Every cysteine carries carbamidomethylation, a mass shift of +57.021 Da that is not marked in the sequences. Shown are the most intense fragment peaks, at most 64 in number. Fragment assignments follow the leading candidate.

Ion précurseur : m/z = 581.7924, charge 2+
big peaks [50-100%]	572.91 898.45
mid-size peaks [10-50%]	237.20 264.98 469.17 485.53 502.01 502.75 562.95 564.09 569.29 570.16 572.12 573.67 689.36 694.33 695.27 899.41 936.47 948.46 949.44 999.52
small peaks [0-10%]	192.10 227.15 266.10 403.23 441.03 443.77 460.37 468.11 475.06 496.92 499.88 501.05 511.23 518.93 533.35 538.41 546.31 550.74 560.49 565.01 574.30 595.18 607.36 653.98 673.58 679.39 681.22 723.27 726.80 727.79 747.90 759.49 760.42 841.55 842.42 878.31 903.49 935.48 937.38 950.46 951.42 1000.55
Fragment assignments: 460.37 y4 | 607.36 y5 +F | 694.33 y6 +S | 841.55 y7 +F | 898.45 y8 +G | 999.52 y9 +T | 264.98 b2 +YT | 469.17 b4 +GF | 903.49 b8 | 237.20 a2 | 572.91 precursor-H2O^2+ | 695.27 y6 M+1 | 899.41 y8 M+1 | 1000.55 y9 M+1
Candidate sequences:
* YTGFSFAELK (99%)
Modified residues: none; Theoretical neutral mass: 1161.5706 Da; Precursor error: -0.3 ppm; Explained intensity: 47%; Backbone bonds with an ion: 7 of 9; Protein match: Chalcone isomerase domain-containing protein (KP509_20G092200, A0A8T2SLA4); Organism: Ceratopteris richardii; Observed mass: 1161.570 Da

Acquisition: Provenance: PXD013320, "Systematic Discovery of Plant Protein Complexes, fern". Species: Ceratopteris richardii. The digestion used trypsin. For these measurements the instrument was Orbitrap Fusion. Fragments were measured at unit resolution, so match them within 0.5 m/z.